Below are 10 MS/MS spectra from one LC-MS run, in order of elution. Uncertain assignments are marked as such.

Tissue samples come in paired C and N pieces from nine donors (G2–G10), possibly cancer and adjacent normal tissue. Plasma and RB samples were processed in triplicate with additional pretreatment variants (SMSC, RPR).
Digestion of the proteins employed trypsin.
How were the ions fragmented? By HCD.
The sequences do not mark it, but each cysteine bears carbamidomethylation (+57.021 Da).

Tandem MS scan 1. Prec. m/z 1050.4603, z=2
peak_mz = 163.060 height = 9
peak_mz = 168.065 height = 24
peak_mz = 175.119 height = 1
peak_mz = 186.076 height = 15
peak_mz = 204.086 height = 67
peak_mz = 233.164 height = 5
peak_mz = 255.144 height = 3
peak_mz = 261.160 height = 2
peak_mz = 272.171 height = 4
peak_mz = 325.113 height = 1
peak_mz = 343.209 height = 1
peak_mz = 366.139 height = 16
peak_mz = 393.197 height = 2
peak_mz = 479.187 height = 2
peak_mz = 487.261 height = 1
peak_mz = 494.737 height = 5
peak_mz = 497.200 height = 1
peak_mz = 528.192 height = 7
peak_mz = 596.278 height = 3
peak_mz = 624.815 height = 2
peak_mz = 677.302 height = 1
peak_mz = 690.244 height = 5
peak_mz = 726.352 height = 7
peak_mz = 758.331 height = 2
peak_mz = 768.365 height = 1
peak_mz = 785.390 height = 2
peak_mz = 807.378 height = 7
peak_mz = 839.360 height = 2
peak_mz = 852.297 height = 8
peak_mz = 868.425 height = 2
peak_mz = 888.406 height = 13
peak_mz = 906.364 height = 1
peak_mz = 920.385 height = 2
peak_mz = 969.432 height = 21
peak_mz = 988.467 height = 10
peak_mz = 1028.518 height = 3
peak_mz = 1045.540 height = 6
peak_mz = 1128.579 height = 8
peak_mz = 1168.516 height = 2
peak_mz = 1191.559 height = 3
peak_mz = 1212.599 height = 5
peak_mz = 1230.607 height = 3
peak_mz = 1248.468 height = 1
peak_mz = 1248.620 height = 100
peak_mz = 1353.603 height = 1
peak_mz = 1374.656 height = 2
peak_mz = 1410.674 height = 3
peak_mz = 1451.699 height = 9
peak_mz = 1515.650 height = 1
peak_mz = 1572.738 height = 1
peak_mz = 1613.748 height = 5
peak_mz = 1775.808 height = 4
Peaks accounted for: 175.119 y1 +R, 272.171 y2 +P, 343.209 y3 +A, 487.261 y5 +GS, 785.390 y8 +PSN, 393.197 y8++, 261.160 b2 +FL, 255.144 y2-NH3, 768.365 y8-NH3, 233.164 a2, 168.065 oxonium HexNAc-2H2O, 186.076 oxonium HexNAc-H2O, 204.086 oxonium HexNAc, 366.139 oxonium HexHexNAc, 528.192 oxonium Hex2HexNAc, 624.815 Y1++, 726.352 Y2++, 807.378 Y3++, 888.406 Y4++, 969.432 Y5++, 1045.540 Y0, 1248.620 Y1, 1451.699 Y2, 1613.748 Y3, 1775.808 Y4
Best candidate: FLPSN[Glycan:HexNAc2Hex4]GSAPR (fairly high)

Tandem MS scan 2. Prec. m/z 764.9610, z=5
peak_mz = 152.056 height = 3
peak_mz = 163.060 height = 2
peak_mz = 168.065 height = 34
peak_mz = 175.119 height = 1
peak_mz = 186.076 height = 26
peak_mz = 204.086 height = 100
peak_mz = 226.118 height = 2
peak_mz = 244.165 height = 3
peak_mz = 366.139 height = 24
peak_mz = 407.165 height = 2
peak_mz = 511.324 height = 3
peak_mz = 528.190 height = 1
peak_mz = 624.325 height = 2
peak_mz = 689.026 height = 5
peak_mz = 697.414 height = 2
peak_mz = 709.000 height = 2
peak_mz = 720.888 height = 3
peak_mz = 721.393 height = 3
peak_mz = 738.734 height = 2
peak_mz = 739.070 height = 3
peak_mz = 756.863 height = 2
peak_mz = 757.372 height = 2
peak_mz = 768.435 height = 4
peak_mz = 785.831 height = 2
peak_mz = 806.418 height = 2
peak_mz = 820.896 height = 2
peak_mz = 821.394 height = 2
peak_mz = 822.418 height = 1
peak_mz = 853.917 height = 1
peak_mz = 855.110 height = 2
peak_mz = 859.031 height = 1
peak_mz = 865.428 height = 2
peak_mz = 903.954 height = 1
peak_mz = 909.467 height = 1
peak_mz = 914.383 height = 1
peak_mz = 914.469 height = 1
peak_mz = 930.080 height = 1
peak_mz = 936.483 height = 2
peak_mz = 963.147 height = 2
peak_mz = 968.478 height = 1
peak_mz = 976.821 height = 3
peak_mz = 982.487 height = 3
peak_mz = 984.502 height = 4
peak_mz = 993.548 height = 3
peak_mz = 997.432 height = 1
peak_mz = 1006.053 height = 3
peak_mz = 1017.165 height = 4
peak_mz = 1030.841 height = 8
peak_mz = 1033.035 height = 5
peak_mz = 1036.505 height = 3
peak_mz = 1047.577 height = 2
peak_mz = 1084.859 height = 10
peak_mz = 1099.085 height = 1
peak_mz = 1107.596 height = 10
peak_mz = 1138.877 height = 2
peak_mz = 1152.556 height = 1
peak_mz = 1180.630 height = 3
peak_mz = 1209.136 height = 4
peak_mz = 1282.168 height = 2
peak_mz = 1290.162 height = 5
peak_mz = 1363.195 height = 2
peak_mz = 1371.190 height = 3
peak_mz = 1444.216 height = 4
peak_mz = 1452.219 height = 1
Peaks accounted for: nothing assigned
Best candidate: unassigned

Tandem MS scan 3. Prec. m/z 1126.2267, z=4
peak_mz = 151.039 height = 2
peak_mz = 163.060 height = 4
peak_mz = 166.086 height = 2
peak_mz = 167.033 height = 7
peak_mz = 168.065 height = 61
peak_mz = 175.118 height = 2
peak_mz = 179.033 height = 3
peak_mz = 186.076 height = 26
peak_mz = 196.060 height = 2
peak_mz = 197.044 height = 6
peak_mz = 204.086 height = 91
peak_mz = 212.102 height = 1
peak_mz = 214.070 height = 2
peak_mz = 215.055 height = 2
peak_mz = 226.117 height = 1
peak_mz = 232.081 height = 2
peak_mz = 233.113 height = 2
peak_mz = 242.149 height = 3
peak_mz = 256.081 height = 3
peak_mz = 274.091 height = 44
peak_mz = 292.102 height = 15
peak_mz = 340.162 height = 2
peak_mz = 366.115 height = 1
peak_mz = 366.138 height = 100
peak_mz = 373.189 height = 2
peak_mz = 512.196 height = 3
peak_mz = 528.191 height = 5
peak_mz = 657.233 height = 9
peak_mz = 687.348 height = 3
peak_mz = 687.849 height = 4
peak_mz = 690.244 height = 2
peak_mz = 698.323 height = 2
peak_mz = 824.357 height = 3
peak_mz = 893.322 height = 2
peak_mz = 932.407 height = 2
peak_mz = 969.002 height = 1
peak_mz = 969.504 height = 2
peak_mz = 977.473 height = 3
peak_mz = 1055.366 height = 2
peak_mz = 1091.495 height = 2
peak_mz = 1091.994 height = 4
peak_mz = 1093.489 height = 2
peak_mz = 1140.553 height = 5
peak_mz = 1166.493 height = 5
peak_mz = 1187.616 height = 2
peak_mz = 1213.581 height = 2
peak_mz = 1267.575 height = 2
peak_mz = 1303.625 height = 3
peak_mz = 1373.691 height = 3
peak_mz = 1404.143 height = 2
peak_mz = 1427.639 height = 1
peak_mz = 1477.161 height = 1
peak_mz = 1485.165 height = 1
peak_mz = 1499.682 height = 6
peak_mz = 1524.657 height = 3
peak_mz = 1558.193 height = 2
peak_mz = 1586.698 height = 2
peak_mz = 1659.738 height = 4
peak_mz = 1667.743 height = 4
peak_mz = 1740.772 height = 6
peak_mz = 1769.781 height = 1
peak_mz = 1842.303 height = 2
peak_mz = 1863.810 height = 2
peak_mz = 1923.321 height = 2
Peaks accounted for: 175.118 y1 +R, 242.149 b2 +IQ, 373.189 b3 +M, 977.473 b9, 1187.616 b11 +PL, 168.065 oxonium HexNAc-2H2O, 186.076 oxonium HexNAc-H2O, 204.086 oxonium HexNAc, 274.091 oxonium NeuAc-H2O, 292.102 oxonium NeuAc, 366.138 oxonium HexHexNAc, 512.196 oxonium HexHexNAcFuc, 528.191 oxonium Hex2HexNAc, 657.233 oxonium HexHexNAcNeuAc, 1140.553 Y1++, 1213.581 Y1+Fuc++, 1404.143 Y4++, 1485.165 Y5++, 226.117 int PQ, 340.162 int PQN
Best candidate: IQMLSFAGEPLPQN[Glycan:HexNAc5Hex6Fuc1NeuAc1]SSMAR (fairly high)

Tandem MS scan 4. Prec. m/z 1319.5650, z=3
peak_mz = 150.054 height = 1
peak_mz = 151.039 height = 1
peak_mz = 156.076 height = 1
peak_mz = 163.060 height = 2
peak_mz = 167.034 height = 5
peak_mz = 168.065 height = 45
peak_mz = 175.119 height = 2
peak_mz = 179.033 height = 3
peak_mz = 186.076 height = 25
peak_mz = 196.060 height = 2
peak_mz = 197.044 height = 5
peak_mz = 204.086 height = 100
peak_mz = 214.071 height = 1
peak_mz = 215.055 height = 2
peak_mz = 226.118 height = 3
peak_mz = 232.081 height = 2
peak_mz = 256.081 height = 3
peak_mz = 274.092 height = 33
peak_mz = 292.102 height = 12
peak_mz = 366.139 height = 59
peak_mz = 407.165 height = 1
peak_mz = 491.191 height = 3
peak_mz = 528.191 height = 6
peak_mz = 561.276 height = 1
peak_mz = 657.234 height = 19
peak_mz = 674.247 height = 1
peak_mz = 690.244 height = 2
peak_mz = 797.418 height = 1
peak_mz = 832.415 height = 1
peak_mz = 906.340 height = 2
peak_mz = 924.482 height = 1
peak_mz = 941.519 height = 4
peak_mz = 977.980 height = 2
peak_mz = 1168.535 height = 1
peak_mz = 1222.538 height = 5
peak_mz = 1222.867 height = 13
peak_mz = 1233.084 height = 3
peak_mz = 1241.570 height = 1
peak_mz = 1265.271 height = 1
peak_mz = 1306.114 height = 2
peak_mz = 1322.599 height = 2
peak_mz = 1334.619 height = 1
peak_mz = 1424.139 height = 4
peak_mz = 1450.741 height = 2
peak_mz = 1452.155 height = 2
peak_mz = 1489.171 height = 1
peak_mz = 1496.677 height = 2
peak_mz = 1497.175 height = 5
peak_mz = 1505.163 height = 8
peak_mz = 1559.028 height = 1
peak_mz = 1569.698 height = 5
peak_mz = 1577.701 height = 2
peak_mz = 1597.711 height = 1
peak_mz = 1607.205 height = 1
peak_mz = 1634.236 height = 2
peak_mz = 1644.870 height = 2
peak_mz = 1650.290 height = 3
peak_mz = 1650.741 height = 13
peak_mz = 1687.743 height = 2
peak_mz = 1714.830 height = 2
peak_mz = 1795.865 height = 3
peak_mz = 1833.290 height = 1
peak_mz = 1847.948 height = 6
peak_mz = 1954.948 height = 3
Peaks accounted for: nothing assigned
Best candidate: no peptide assigned

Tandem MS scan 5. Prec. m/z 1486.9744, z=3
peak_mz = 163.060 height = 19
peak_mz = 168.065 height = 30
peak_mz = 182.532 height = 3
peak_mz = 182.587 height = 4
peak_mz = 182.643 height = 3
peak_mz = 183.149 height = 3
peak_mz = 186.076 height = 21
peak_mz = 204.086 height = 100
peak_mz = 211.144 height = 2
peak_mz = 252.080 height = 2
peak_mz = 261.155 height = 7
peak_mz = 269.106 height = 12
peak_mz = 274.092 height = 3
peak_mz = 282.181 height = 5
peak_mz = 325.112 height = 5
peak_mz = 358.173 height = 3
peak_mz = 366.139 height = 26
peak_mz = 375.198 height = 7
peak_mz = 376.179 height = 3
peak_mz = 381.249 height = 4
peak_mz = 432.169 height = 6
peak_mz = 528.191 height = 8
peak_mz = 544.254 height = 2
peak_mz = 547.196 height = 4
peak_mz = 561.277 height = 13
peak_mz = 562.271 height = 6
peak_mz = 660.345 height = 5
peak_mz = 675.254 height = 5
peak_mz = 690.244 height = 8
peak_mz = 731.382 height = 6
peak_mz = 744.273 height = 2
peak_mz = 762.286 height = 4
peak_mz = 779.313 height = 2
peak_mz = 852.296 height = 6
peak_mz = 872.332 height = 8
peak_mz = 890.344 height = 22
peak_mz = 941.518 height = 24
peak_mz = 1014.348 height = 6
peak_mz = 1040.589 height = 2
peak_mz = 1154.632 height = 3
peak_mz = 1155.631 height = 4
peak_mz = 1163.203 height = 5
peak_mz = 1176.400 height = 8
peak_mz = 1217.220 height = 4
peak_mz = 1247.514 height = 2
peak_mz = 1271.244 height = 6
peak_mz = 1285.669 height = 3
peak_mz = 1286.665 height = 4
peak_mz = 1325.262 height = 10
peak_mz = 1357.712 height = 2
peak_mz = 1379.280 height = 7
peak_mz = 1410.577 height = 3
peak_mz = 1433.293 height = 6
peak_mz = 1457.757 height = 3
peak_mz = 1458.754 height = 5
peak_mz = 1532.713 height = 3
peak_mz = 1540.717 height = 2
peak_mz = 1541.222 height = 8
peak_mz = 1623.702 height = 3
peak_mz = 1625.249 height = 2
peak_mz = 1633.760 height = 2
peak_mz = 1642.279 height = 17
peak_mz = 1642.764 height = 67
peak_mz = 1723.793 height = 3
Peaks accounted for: nothing assigned
Best candidate: no peptide assigned

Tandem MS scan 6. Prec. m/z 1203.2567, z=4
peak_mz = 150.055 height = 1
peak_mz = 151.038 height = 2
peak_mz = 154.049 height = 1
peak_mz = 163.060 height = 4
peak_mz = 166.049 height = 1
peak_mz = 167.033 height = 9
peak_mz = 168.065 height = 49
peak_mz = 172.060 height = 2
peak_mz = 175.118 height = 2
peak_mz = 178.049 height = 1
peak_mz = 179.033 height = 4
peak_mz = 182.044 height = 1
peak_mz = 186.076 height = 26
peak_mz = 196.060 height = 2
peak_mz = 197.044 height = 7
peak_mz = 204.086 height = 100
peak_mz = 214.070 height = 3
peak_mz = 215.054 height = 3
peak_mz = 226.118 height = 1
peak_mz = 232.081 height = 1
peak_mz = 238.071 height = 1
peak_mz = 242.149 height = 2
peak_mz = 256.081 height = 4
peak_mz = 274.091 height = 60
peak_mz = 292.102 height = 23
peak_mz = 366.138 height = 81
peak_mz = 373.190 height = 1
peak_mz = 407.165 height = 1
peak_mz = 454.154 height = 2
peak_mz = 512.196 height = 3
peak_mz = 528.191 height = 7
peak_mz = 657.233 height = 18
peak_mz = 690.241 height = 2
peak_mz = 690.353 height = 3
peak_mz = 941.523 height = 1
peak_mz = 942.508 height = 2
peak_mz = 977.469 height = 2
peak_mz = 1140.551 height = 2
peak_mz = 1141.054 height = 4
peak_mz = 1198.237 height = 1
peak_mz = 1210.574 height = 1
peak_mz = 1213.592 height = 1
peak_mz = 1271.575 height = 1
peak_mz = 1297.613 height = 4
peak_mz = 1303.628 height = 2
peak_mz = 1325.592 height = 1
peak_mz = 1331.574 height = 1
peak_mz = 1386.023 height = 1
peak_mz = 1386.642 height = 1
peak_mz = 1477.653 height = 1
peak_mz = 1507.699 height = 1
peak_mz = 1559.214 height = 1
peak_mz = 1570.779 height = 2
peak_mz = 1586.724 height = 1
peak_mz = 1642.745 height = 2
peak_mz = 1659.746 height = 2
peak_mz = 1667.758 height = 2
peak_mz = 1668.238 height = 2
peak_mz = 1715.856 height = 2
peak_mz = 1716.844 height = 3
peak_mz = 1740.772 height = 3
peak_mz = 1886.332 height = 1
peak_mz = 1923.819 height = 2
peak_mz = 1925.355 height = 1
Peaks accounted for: 175.118 y1 +R, 242.149 b2 +IQ, 373.190 b3 +M, 977.469 b9, 168.065 oxonium HexNAc-2H2O, 186.076 oxonium HexNAc-H2O, 204.086 oxonium HexNAc, 274.091 oxonium NeuAc-H2O, 292.102 oxonium NeuAc, 366.138 oxonium HexHexNAc, 512.196 oxonium HexHexNAcFuc, 528.191 oxonium Hex2HexNAc, 657.233 oxonium HexHexNAcNeuAc, 1140.551 Y1++, 1213.592 Y1+Fuc++, 226.118 int PQ, 1141.054 Y1++ iso1
Best candidate: IQMLSFAGEPLPQNSSMAR plus an N-glycan near 2733 Da; its composition is open (fairly high)

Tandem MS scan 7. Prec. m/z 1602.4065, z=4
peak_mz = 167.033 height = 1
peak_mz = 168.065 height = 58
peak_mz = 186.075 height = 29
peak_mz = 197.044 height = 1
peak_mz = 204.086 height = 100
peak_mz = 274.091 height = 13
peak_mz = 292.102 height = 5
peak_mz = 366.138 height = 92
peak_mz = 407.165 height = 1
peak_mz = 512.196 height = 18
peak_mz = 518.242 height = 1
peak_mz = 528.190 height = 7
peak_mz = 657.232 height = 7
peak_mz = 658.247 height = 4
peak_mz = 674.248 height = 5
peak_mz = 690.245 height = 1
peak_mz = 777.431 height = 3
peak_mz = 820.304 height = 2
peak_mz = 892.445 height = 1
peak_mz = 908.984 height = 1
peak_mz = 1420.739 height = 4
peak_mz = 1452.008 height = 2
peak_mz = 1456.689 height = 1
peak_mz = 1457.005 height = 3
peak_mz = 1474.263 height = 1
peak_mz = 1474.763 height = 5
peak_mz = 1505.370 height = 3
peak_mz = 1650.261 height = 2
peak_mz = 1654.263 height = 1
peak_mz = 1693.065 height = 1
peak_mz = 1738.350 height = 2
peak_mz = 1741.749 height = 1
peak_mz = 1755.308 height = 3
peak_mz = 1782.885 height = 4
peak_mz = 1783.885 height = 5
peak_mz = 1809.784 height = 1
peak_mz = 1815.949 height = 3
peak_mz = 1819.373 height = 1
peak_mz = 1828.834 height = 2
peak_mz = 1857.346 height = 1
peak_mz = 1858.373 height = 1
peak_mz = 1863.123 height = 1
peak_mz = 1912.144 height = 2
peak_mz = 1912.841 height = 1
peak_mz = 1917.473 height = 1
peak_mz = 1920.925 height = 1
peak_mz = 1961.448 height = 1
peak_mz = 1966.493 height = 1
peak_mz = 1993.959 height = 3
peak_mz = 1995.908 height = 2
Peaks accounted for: nothing assigned
Best candidate: unassigned

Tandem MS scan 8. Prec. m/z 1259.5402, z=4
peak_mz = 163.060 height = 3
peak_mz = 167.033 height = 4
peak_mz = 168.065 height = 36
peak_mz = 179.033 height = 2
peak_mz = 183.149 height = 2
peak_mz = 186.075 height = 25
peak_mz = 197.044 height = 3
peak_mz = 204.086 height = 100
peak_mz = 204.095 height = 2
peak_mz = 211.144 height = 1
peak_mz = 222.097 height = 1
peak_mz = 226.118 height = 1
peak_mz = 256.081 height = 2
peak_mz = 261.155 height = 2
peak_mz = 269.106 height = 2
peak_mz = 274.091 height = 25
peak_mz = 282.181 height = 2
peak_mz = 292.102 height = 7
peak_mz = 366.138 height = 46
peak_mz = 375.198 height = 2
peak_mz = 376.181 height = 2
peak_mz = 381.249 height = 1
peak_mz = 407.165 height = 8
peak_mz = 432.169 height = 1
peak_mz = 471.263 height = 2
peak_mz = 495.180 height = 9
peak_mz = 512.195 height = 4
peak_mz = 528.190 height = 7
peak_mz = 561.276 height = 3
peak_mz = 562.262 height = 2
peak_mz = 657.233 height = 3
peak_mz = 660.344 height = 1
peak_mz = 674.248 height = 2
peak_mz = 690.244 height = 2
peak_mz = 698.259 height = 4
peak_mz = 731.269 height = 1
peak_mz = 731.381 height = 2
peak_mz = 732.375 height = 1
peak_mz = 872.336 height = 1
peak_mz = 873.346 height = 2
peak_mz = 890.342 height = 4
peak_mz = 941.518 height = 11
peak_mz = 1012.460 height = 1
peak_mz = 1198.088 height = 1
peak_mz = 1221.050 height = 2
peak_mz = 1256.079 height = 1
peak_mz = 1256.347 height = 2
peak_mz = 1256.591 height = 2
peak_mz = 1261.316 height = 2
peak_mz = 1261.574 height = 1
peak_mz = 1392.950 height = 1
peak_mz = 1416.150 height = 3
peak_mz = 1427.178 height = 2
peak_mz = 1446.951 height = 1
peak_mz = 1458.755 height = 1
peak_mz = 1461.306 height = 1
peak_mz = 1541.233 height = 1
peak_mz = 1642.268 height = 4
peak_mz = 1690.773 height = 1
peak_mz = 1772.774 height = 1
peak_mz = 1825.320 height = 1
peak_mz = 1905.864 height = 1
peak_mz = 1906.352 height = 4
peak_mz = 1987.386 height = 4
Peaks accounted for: 261.155 y3 +GGK, 375.198 y4 +N, 561.276 y5 +W, 660.344 y6 +V, 731.381 y7 +A, 941.518 y9 +PI, 471.263 y9++, 269.106 b2 +MH, 432.169 b3 +Y, 890.342 b7, 872.336 b7-H2O, 168.065 oxonium HexNAc-2H2O, 186.075 oxonium HexNAc-H2O, 204.086 oxonium HexNAc, 274.091 oxonium NeuAc-H2O, 292.102 oxonium NeuAc, 366.138 oxonium HexHexNAc, 528.190 oxonium Hex2HexNAc, 657.233 oxonium HexHexNAcNeuAc, 1642.268 Y1++, 1905.864 Y4++, 183.149 int PI-CO, 211.144 int PI, 226.118 int QP, 282.181 int PIA, 381.249 int VPIA, 1906.352 Y4++ iso1
Best candidate: MHYDQSQPPYYNVTAMNVPIAVWNGGK plus an N-glycan near 1955 Da; its composition is open (fairly high)

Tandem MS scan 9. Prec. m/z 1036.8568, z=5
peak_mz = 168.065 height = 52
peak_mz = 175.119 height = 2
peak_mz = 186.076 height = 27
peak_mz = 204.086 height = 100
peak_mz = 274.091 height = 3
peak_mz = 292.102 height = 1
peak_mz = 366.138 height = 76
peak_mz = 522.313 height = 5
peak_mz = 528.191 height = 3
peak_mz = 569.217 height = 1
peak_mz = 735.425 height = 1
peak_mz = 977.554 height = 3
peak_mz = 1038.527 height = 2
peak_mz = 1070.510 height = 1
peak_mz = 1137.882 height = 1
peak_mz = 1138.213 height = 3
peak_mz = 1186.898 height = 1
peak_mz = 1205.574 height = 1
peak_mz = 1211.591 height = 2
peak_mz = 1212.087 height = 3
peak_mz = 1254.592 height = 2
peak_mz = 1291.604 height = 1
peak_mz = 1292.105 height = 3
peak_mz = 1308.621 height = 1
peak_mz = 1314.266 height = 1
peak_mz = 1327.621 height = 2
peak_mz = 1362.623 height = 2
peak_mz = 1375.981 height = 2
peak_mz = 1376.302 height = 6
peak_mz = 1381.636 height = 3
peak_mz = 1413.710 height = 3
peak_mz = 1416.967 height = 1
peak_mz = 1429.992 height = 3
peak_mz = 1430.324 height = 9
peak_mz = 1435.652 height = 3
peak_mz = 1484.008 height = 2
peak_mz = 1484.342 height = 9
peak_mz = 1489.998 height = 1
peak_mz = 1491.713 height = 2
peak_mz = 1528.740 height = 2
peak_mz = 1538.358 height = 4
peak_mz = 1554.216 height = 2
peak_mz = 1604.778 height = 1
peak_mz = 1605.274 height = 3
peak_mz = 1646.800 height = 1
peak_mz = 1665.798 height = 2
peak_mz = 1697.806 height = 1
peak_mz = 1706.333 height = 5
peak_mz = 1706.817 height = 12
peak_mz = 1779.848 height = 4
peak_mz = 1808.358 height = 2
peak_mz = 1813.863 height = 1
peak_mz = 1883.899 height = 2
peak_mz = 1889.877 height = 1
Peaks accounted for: 175.119 y1 +R, 522.313 y4 +PHL, 735.425 y6 +NV, 977.554 y8 +LE, 1413.710 y12, 1528.740 y13 +D, 1665.798 y14 +H, 1883.899 y16 +AF, 1211.591 y21++, 1291.604 y22++ +C, 1308.621 b12-NH3, 168.065 oxonium HexNAc-2H2O, 186.076 oxonium HexNAc-H2O, 204.086 oxonium HexNAc, 366.138 oxonium HexHexNAc, 528.191 oxonium Hex2HexNAc, 1137.882 Y1+++, 1205.574 Y2+++, 1604.778 Y0++, 1138.213 Y1+++ iso1, 1212.087 y21++ iso1, 1292.105 y22++ iso1, 1605.274 Y0++ iso1
Best candidate: INGTQICPNDLVAFHDFSSDLENVPHLR plus an N-glycan near 1972 Da; its composition is open (fairly high)

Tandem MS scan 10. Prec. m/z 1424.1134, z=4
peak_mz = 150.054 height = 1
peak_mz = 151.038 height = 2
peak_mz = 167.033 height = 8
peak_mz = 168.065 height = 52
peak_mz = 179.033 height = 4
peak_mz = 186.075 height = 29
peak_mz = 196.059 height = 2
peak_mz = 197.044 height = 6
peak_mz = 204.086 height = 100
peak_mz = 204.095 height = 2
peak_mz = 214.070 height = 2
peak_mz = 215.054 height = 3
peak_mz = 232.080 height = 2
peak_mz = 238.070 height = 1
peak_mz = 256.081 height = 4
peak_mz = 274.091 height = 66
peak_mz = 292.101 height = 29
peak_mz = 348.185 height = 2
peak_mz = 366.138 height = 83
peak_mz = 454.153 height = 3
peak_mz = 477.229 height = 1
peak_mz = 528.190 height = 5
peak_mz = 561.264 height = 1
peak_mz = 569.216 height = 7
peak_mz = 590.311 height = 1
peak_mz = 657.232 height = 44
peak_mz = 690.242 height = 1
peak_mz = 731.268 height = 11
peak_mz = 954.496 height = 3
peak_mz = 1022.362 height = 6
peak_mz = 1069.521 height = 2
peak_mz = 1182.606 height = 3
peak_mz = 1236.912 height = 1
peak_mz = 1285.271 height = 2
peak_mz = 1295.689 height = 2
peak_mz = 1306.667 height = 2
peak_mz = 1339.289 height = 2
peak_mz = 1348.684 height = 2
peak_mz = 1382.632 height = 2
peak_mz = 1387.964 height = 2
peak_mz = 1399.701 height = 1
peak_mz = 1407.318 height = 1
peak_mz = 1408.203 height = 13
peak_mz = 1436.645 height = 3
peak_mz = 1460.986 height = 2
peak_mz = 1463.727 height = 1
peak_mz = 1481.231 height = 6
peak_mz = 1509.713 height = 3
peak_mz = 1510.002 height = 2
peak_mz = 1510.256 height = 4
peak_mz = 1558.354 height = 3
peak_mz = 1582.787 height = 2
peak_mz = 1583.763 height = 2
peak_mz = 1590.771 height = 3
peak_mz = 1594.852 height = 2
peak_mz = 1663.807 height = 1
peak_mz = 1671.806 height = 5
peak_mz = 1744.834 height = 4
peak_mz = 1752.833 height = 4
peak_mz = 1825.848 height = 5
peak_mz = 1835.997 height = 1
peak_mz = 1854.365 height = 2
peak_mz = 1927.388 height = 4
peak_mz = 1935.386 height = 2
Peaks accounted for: 348.185 y3 +NSK, 477.229 y4 +E, 590.311 y5 +L, 954.496 y8 +HNL, 1069.521 y9 +D, 1182.606 y10 +L, 1295.689 y11 +I, 1594.852 y13 +WL, 1835.997 y15 +LQ, 561.264 b5, 168.065 oxonium HexNAc-2H2O, 186.075 oxonium HexNAc-H2O, 204.086 oxonium HexNAc, 274.091 oxonium NeuAc-H2O, 292.101 oxonium NeuAc, 366.138 oxonium HexHexNAc, 528.190 oxonium Hex2HexNAc, 657.232 oxonium HexHexNAcNeuAc, 1306.667 Y0++, 1408.203 Y1++, 1481.231 Y1+Fuc++, 1590.771 Y3++, 1671.806 Y4++, 1752.833 Y5++
Best candidate: AFEN[Glycan:HexNAc6Hex7Fuc1NeuAc2]VTDLQWLILDHNLLENSK (fairly high)